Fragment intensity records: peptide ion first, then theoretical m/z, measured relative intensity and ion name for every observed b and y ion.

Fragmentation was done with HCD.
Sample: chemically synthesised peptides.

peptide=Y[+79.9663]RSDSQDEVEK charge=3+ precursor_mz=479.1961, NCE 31
  147.11:28 <y1>
  244.09:5 <b3++>
  276.16:31 <y2>
  345.12:23 <b5++>
  375.22:28 <y3>
  400.14:31 <b2>
  487.17:20 <b3>
  504.27:31 <y4>
  602.20:95 <b4>
  619.29:100 <y5>
  689.23:33 <b5>
  747.35:13 <y6>
  817.29:6 <b6>
  932.31:5 <b7>
  1061.36:8 <b8>

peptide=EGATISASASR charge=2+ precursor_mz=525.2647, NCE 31
  175.12:3 <y1>
  187.07:7 <b2>
  258.11:5 <b3>
  262.15:2 <y2>
  333.19:4 <y3>
  346.19:2 <y7++>
  359.16:6 <b4>
  420.22:12 <y4>
  472.24:1 <b5>
  491.26:19 <y5>
  578.29:100 <y6>
  691.37:25 <y7>
  792.42:17 <y8>
  863.46:4 <y9>

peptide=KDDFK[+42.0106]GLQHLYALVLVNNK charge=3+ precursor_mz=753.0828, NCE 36
  147.11:39 <y1>
  244.13:48 <b2>
  261.16:52 <y2>
  359.16:19 <b3>
  375.20:69 <y3>
  474.27:42 <y4>
  556.28:97 <b9++>
  587.35:46 <y5>
  612.82:60 <b10++>
  676.33:27 <b5>
  686.42:13 <y6>
  694.35:40 <b11++>
  729.87:90 <b12++>
  733.35:24 <b6>
  786.41:61 <b13++>
  799.50:21 <y7>
  835.95:28 <b14++>
  846.44:40 <b7>
  870.54:21 <y8>
  892.49:9 <b15++>
  974.49:100 <b8>
  1033.60:30 <y9>
  1111.55:16 <b9>
  1224.64:9 <b10>

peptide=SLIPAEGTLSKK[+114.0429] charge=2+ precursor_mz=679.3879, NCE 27
  201.12:27 <b2>
  314.21:9 <b3>
  389.25:2 <y2>
  474.26:6 <y8++>
  476.28:3 <y3>
  522.79:100 <y9++>
  579.33:18 <y10++>
  589.37:2 <y4>
  690.41:2 <y5>
  747.44:9 <y6>
  876.48:8 <y7>
  947.52:11 <y8>
  1044.57:77 <y9>
  1157.65:3 <y10>